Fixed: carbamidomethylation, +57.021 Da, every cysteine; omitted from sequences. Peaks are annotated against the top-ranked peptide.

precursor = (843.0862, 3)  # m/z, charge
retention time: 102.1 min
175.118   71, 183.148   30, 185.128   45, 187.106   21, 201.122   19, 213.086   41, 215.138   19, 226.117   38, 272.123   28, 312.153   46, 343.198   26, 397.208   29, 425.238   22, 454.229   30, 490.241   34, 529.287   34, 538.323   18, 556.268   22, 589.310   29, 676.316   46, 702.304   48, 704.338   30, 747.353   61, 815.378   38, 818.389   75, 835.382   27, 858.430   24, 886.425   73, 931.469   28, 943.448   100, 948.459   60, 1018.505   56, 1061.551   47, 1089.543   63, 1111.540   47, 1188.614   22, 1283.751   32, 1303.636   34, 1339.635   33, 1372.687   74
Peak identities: 175.118 y1, 490.241 y3, 676.316 y4, 747.353 y5, 818.389 y6, 931.469 y7, 1018.505 y8, 1089.543 y9, 1188.614 y10, 1303.636 y11, 702.304 b6, 815.378 b7, 886.425 b8, 943.448 b9, 1111.540 b11, 556.268 b11^2+, 1339.635 b13, 858.430 a8, 185.128 int(IA), 201.122 int(SI), 226.117 int(AGP), 343.198 int(ASIA), 397.208 int(PAID)
Likeliest peptide: RAETDEIAGPAIDVASIAAWWER
Confidence: confident, 99%
Lower-ranked matches: none
Modifications: none | Error: -5.3 ppm | Backbone bonds with an ion: 15 of 22 | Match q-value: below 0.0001 | From protein: DNA 3'-5' helicase (NITMOv2_2264, A0A0K2GCJ6) | Residues: 894-916

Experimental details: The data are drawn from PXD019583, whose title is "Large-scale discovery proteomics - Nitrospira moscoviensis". Taxon: Nitrospira moscoviensis. Sample details: run type: fraction series; strain: M-1; genome: NZ_CP011801.1; material: cells; medium: NOB mineral salts medium with nitrite; setting: membrane bioreactor, steady state; extract: soluble protein fraction, high pH reversed-phase fractionated; fraction: high pH fraction 6. Proteolysis was carried out with trypsin. Tandem mass spectra were obtained on Q Exactive.